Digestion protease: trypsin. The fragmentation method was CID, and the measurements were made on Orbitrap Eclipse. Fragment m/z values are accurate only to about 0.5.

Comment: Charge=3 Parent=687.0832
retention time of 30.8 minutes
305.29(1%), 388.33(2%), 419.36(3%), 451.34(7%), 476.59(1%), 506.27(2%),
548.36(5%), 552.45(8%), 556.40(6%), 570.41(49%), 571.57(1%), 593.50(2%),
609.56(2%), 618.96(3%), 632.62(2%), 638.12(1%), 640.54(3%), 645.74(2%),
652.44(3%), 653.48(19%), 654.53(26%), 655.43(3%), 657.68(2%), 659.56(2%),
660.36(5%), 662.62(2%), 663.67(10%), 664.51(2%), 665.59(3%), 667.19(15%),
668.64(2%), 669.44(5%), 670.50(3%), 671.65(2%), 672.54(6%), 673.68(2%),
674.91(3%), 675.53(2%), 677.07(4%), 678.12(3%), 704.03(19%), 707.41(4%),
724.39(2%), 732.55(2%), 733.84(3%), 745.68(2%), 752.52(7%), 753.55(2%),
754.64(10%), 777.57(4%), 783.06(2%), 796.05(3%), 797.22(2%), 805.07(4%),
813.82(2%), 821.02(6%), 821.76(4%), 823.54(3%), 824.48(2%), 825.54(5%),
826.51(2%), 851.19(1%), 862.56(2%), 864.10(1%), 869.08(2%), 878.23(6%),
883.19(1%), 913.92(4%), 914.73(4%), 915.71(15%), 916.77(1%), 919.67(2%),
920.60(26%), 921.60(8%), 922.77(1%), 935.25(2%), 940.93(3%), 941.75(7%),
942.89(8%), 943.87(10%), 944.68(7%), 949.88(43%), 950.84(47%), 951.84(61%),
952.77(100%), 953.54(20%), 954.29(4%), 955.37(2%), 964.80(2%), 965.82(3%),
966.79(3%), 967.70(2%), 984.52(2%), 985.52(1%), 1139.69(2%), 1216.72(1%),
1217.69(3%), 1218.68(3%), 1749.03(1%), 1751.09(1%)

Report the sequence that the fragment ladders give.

The precursor appears at m/z 687.0832 with charge 3+; its neutral mass is 2058.228 Da.

In the y series, reading runs from the C-terminus and begins at water plus a proton (19.018):
y1 451.34: +432.32 = K(+304.21)
y2 552.45: +101.11 = T
y3 653.48: +101.03 = T
y4 752.52: +99.04 = V
y5 823.54: +71.02 = A
y6 920.60: +97.06 = P
MH+ exceeds the last y ion by 1138.64, corresponding to a stretch that the mass alone does not identify

b series, reading in from the N-terminus, initial value a proton (1.007):
b1 419.36: +418.35 = N with the terminal +304.21
b2 506.27: +86.91 = S
b4 707.41: +201.14 = a mass that would fit N + S
b5 1139.69: +432.28 = K(+304.21)

So far the sequence reads [TMTpro]-NS{201.14}K[TMTpro]PAVTTK[TMTpro], with masses in place of the unread parts.

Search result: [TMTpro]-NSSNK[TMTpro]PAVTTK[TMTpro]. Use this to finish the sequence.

- SN: calculated 201.075, observed 201.14
Calculated mass 2058.225 Da; observed 2058.228 Da.

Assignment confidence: high
Peak labels: y1+ (451.34), y2+ (552.45), y3+ (653.48), y4+ (752.52), y5+ (823.54), y6+ (920.60), y7++ (677.07), y9++ (777.57), y10++ (821.02), b1+ (419.36), b2+ (506.27), b4+ (707.41), b5+ (1139.69), b5++ (570.41), b6++ (618.96), b7++ (654.53), b8++ (704.03), b9++ (754.64), b10++ (805.07), b10-H2O++ (796.05), y4+ isotope (753.55), y5+ isotope (824.48), y6+ isotope (921.60)